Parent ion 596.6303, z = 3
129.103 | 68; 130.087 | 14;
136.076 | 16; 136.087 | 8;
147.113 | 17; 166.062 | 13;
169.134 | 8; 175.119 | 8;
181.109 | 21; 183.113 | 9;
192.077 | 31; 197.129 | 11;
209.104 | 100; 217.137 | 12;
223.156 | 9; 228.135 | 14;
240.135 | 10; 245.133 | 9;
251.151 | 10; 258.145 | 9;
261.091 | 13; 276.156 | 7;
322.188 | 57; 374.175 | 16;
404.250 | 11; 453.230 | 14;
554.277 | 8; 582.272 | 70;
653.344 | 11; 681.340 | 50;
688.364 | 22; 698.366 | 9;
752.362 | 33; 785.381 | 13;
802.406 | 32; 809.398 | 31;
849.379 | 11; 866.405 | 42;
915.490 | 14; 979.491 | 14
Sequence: AHIMEVQINGGSM(ox)KEK
Estimated confidence: confident, 99%
Competing matches: none in contention
Modifications: oxidation on M13 | Monoisotopic mass: 1786.8706 Da | Precursor error: -0.8 ppm | Matched intensity: 85% | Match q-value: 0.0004 | Protein match: 60S ribosomal protein L3 (PF3D7_1027800, Q8IJC6) | Protein positions: 173-188 | Taxon: Plasmodium falciparum | Precursor neutral mass: 1786.869 Da | Order taken from the database: A1-H2, G10-M13
Ions assigned:
| m/z | ion |
|---|---|
| 129.103 | y(1)-H2O |
| 130.087 | y(1)-NH3 |
| 147.113 | y(1) |
| 181.109 | a(2) |
| 209.104 | b(2) |
| 217.137 | int. IM-CO |
| 223.156 | int. HI-CO |
| 228.135 | int. VQ |
| 245.133 | int. IM |
| 251.151 | int. HI |
| 258.145 | y(2)-H2O |
| 261.091 | int. ME |
| 276.156 | y(2) |
| 322.188 | b(3) |
| 374.175 | int. IME |
| 404.250 | y(3) |
| 453.230 | b(4) |
| 554.277 | y(10)++ |
| 582.272 | b(5) |
| 653.344 | a(6) |
| 681.340 | b(6) |
| 688.364 | y(7)-CH4SO |
| 752.362 | y(7) |
| 802.406 | y(8)-CH4SO |
| 809.398 | b(7) |
| 849.379 | y(8)-NH3 |
| 866.405 | y(8) |
| 915.490 | y(9)-CH4SO |
| 979.491 | y(9) |

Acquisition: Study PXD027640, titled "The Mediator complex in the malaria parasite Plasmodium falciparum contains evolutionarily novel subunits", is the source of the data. The sample is from Plasmodium falciparum 3D7. Conditions of this sample: strain: 3D7; genotype: PfMed31 HA-tagged; treatment: bait: PfMed31-HA. Enzyme: trypsin. Which instrument? Q Exactive.